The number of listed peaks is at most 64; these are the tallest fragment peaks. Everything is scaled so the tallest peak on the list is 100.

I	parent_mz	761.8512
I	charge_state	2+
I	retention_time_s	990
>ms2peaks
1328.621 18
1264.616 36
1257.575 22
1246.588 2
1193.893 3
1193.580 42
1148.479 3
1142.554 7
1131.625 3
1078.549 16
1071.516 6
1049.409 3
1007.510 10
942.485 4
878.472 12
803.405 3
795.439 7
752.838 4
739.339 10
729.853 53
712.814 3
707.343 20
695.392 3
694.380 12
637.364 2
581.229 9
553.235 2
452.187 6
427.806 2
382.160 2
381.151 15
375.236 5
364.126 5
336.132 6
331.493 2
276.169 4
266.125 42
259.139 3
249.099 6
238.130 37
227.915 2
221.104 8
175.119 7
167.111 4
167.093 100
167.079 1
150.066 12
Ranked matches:
* H(cam)ADAEM(ox)TGYVVTR (70%)
* (cam)-HADAEM(ox)TGYVVTR (20%)
The peaks do not settle the modification site.
Protein match: Mitogen-activated protein kinase 13 (MAPK13, O15264)
Peak labels (best match): 167.093 (a1) | 729.853 (prec-64(2+)) | 1193.580 (y11-64) | 266.125 (b2) | 238.130 (a2) | 1264.616 (y12-64) | 1257.575 (y11) | 1328.621 (y12) | 1078.549 (y10-64) | 381.151 (b3) | 878.472 (y8-64) | 694.380 (y6) | 581.229 (b5) | 795.439 (y7) | 175.119 (y1) | 1142.554 (y10) | 1071.516 (y9) | 452.187 (b4) | 375.236 (y3) | 942.485 (y8) | 276.169 (y2) | 752.838 (prec-18(2+)) | 1148.479 (b10) | 1049.409 (b9) | 259.139 (y2-17) | 637.364 (y5) | 553.235 (a5)

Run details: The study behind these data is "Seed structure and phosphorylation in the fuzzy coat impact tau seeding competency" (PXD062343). This sample is of Homo sapiens origin. Digested with trypsin. Instrument: Orbitrap Exploris 480 (fragmentation by HCD).